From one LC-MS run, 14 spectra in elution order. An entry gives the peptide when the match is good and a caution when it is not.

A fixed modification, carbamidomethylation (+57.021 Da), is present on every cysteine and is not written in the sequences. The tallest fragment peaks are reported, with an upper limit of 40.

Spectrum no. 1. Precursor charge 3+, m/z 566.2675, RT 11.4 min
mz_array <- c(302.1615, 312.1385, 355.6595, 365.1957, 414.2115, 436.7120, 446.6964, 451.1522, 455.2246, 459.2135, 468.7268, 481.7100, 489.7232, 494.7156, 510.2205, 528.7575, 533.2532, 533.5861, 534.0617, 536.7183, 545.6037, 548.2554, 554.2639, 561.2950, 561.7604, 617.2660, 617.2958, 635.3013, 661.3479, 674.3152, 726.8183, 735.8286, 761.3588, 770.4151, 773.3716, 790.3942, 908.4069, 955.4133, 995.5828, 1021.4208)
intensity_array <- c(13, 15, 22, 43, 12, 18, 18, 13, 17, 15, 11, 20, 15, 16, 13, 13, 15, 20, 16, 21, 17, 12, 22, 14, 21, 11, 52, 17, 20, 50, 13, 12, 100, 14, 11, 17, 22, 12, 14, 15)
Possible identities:
#1 LNHQPAQM(ox)SGGEQQR: 0.90
Fragment assignments: 365.20 (b3), 414.21 (y3-NH3), 468.73 (b8^2), 510.22 (y9-NH3^2), 617.30 (y5), 661.35 (b6), 674.32 (y6), 726.82 (y13-NH3^2), 761.36 (y7), 908.41 (y8)

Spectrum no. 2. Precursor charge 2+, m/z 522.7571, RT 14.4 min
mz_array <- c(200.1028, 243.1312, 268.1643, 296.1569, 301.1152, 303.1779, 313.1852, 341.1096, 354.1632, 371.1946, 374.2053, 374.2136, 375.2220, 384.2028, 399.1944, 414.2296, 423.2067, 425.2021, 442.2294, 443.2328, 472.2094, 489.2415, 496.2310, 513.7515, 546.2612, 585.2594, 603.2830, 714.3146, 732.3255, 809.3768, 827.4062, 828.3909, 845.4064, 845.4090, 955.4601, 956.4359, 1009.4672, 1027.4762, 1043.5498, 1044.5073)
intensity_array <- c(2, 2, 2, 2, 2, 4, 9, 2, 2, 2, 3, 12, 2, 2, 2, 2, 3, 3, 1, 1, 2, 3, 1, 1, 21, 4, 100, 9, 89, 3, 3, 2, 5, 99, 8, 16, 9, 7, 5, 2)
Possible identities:
#1 AQLEGGDAAGR: 0.99
Fragment assignments: 200.10 (b2), 243.13 (int(LE)), 296.16 (b3-NH3), 301.12 (int(GGDA)), 303.18 (y3), 313.19 (b3), 371.19 (int(QLE)), 374.21 (y4), 423.21 (y9^2), 425.20 (b4-NH3), 442.23 (b4), 472.21 (y5-NH3), 489.24 (y5), 513.75 (precursor-H2O^2), 546.26 (y6), 603.28 (y7), 714.31 (y8-H2O), 732.33 (y8), 827.41 (y9-H2O), 828.39 (y9-NH3), 845.41 (y9), 955.46 (y10-H2O), 956.44 (y10-NH3), 1044.51 (precursor)

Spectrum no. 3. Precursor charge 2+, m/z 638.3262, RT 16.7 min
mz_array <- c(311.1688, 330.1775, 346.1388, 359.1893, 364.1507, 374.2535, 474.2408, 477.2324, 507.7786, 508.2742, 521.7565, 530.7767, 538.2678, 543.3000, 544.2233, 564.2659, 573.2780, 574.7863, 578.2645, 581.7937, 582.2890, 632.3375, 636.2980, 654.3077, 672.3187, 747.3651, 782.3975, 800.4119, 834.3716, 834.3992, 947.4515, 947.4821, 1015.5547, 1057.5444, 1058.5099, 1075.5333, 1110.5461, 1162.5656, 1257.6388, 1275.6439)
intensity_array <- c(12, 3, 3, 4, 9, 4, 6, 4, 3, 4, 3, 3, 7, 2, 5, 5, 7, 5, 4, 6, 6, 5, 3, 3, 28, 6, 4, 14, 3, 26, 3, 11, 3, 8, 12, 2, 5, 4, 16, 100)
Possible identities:
#1 LSQLSDEEKAR: 0.99
Fragment assignments: 311.17 (b3-H2O), 374.25 (y3), 474.24 (y8^2), 538.27 (y9^2), 573.28 (y10-NH3^2), 581.79 (y10^2), 632.34 (y5), 747.37 (y6), 834.40 (y7), 947.48 (y8), 1057.54 (y9-H2O), 1058.51 (y9-NH3), 1075.53 (y9), 1162.57 (y10)

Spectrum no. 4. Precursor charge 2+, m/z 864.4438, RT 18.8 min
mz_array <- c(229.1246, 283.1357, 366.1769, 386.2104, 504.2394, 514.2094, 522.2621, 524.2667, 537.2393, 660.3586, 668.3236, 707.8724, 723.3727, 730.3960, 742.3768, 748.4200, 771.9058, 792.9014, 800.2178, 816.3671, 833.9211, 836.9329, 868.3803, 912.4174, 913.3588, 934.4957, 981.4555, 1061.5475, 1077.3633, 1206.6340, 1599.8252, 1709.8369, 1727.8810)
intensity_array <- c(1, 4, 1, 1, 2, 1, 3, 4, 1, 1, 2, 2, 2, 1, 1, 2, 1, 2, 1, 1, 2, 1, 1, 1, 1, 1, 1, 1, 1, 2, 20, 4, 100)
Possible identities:
#1 GAPGQGSIQGQPKPYSR: 0.90
Fragment assignments: 283.14 (b4), 522.26 (y4), 537.24 (b7-H2O), 668.32 (b8), 723.37 (y13^2), 730.40 (y6-NH3), 981.46 (b11), 1206.63 (b13), 1599.83 (y15)

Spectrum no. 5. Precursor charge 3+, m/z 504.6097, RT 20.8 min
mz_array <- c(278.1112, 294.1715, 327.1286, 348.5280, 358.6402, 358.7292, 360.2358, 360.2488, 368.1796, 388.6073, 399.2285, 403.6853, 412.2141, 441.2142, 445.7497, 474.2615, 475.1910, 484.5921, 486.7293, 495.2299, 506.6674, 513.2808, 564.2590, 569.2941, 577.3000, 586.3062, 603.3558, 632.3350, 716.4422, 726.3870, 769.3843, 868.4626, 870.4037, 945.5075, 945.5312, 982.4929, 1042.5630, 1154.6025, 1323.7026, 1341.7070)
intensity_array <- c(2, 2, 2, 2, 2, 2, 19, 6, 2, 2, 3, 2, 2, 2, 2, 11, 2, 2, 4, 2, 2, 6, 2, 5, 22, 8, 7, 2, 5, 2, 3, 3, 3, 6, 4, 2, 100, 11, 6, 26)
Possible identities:
#1 AVGLEPGGDLKDGKR: 0.99
Fragment assignments: 327.13 (int(PGGD)), 358.73 (y6^2), 360.24 (y3), 577.30 (y11-H2O^2), 586.31 (y11^2), 603.36 (y5), 716.44 (y6), 945.51 (y9), 1042.56 (y10), 1323.70 (y13-H2O), 1341.71 (y13)

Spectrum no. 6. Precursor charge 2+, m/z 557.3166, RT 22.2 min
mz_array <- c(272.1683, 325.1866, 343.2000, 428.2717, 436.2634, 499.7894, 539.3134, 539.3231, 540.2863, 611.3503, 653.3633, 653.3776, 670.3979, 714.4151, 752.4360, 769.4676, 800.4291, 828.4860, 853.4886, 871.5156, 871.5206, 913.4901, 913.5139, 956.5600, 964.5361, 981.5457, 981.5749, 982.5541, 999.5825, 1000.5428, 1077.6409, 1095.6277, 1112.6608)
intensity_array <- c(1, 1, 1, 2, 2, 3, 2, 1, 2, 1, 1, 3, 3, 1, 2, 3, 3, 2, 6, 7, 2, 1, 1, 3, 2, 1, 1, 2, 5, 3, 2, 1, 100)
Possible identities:
#1 LSITSHIQSK: 0.90
Fragment assignments: 752.44 (b7), 800.43 (y7), 913.51 (y8), 1000.54 (y9)
Looks chimeric with: LQTVLERPR/2 at m/z 556.33, with 343.20 (b3), 428.27 (y3), 670.40 (y5), 769.47 (y6)

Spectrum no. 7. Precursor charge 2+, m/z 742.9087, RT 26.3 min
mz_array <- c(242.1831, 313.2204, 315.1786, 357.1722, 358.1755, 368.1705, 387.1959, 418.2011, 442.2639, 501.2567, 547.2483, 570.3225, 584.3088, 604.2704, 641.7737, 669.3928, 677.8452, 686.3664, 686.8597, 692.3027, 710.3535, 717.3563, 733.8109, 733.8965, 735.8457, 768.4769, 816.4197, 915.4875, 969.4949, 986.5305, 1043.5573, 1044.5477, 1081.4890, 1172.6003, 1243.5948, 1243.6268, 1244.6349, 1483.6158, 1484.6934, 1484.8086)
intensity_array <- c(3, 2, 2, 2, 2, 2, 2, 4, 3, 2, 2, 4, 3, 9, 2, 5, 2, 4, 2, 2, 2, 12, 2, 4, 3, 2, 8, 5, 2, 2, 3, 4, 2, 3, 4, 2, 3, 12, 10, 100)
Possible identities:
#1 LKAEGAVVLGEGADR: 0.99
Fragment assignments: 242.18 (b2), 313.22 (b3), 418.20 (y4), 442.26 (b4), 547.25 (y5), 570.32 (b6), 604.27 (y6), 669.39 (b7), 677.85 (y14-NH3^2), 686.37 (y14^2), 717.36 (y7), 733.90 (precursor-H2O^2), 816.42 (y8), 915.49 (y9), 969.49 (y10-NH3), 986.53 (y10), 1043.56 (y11), 1172.60 (y12), 1243.63 (y13), 1244.63 (y13 isotope), 1484.81 (precursor)

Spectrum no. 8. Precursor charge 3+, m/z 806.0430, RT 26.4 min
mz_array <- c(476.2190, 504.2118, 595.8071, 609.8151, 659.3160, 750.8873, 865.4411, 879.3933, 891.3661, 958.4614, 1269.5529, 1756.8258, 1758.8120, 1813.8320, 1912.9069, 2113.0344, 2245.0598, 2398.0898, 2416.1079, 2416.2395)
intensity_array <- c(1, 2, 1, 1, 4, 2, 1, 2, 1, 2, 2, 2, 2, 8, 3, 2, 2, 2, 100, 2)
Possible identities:
#1 GDMSLVGPRPHATAHDDYYSAR: 0.90
Fragment assignments: 476.22 (a5), 504.21 (b5), 609.82 (b12^2), 659.32 (y5), 879.39 (b17^2), 1269.55 (y11), 1756.83 (y15), 1813.83 (y16), 1912.91 (y17), 2113.03 (y19), 2416.11 (precursor)

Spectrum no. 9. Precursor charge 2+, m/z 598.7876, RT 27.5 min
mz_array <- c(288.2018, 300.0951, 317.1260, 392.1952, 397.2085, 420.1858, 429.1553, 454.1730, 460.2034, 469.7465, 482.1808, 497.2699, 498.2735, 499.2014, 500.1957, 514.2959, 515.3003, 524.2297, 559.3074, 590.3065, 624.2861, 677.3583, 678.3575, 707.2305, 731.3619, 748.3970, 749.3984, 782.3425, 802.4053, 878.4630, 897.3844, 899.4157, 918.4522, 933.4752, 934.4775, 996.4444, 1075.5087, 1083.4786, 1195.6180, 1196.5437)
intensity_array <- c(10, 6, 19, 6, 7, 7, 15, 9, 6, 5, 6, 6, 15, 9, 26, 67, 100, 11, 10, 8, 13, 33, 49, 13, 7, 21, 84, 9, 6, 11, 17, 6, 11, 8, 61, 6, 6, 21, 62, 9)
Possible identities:
#1 ISVDSATMMNK: 0.90
Fragment assignments: 392.20 (y3), 397.21 (b4-H2O), 624.29 (y5), 782.34 (y7), 897.38 (y8), 996.44 (y9), 1083.48 (y10)
Looks chimeric with: EMGQAYPELR/2 at m/z 597.28, with 288.20 (y2), 514.30 (y4), 677.36 (y5), 748.40 (y6), 933.48 (y8)

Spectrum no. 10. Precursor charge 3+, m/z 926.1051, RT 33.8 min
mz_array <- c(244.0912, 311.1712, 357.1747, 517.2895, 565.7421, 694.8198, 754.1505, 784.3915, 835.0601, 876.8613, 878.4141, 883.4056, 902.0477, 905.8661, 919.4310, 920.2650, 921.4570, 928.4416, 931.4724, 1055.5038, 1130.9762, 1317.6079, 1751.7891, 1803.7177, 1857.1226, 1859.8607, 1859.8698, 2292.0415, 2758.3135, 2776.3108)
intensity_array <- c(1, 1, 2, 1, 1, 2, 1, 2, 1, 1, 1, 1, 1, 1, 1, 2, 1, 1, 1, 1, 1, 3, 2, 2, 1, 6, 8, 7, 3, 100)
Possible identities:
#1 DAGLQPSDIDYVNAHGTSTMADGIEAK: 0.55
Fragment assignments: 244.09 (b3), 357.17 (b4), 517.29 (y5), 694.82 (y14^2), 1317.61 (y13), 2292.04 (y22)

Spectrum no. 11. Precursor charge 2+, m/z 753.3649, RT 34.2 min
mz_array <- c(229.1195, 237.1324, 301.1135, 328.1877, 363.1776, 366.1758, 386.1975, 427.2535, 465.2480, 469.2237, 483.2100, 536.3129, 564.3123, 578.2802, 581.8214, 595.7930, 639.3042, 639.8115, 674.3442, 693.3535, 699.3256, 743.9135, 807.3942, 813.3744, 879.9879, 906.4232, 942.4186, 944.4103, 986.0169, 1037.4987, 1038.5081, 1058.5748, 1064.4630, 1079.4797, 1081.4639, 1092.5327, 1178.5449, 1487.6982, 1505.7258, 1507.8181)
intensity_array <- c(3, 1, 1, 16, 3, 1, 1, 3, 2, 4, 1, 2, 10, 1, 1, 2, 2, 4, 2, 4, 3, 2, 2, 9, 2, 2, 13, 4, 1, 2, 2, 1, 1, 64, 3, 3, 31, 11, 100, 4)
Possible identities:
#1 DLVVHENMVYMR: 0.99
Fragment assignments: 229.12 (b2), 237.13 (int(VH)), 328.19 (b3), 366.18 (int(VHE)), 427.25 (b4), 465.25 (int(VVHE)), 469.22 (y3), 564.31 (b5), 639.30 (y10^2), 693.35 (b6), 699.33 (y5), 807.39 (b7), 813.37 (y6), 942.42 (y7), 1037.50 (b9), 1038.51 (b9 isotope), 1079.48 (y8), 1178.54 (y9), 1505.73 (precursor)

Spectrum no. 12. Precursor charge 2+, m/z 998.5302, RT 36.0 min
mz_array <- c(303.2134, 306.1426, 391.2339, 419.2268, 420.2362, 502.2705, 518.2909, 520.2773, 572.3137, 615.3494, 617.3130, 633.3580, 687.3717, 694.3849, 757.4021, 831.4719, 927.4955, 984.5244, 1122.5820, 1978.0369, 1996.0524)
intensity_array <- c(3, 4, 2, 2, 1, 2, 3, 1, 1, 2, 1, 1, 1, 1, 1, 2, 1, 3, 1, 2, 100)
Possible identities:
#1 YAVSVIIEHGGLGGATAGAPR: 0.90
Fragment assignments: 502.27 (b5-H2O), 520.28 (b5), 572.31 (y6), 615.35 (b6-H2O), 617.31 (y14-NH3^2), 633.36 (b6), 757.40 (y9), 927.50 (y11), 984.52 (y12), 1996.05 (precursor)

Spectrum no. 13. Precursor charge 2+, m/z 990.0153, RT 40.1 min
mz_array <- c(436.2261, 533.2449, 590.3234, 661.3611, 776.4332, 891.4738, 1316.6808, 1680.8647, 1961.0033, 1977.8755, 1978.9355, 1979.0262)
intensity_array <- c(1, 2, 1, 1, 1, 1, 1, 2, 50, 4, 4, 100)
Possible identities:
#1 QGIHNILDNALEASGSALR: 0.90
Fragment assignments: 436.23 (b4), 533.24 (b5-NH3), 590.32 (y6), 661.36 (y7), 776.43 (b7), 891.47 (b8), 1316.68 (y13), 1680.86 (y16), 1979.03 (precursor)

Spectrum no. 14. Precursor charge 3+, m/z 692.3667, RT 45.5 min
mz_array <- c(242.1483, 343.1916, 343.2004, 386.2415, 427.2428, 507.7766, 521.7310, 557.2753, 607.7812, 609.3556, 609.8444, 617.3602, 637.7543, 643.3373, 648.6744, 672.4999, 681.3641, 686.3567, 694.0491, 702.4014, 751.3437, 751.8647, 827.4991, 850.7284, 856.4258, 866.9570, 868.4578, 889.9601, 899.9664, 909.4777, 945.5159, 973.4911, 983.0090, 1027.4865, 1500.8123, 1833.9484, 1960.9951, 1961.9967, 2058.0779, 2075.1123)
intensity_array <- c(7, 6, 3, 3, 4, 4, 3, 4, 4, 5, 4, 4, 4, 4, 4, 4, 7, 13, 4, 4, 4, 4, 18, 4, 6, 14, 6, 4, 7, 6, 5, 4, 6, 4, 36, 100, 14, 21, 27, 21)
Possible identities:
#1 IQTTMPADLRDFIVEGLR: 0.90
Fragment assignments: 242.15 (b2), 343.20 (b3), 557.28 (b5-H2O), 609.36 (y10^2), 686.36 (precursor-H2O^3), 866.96 (y15^2), 1500.81 (y13), 1833.95 (y16), 1962.00 (y17)

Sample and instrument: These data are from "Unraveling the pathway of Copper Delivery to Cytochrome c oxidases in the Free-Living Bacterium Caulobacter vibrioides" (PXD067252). Organism(s): Caulobacter vibrioides NA1000. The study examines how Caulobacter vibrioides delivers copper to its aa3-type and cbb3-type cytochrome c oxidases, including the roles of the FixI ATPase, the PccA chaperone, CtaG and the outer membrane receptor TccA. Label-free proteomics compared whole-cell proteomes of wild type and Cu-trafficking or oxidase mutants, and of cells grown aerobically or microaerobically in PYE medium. Conditions of this sample: strain: NA1000; material: whole cells. Proteins were cut into peptides with trypsin. Run on timsTOF Pro.